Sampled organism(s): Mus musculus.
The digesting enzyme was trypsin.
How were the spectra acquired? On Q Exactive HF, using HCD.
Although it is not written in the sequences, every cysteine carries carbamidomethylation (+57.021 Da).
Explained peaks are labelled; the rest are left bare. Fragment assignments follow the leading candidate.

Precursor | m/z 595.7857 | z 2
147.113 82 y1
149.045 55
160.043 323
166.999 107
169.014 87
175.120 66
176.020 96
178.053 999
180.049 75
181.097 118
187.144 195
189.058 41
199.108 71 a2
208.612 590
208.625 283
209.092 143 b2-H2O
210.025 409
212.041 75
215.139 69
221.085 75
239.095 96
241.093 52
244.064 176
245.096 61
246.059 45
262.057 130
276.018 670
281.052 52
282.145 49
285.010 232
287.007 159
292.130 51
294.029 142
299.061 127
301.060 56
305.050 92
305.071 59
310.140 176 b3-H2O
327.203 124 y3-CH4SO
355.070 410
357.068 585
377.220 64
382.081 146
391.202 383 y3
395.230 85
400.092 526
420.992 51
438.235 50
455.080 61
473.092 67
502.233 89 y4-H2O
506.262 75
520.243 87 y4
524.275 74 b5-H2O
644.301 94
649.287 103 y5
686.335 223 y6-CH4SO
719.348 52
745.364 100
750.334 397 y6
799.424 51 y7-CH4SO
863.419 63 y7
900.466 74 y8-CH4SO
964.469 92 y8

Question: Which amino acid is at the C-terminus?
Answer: The residue is lysine (K).

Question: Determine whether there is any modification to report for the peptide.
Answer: Yes. On the peptide: oxidation on M9.

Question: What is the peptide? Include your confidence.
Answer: EPTLTEEPM(+15.99)K
Confidence: confident, 99%

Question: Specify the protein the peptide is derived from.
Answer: Cadherin-2 (Cdh2, P15116), residues 124 to 133.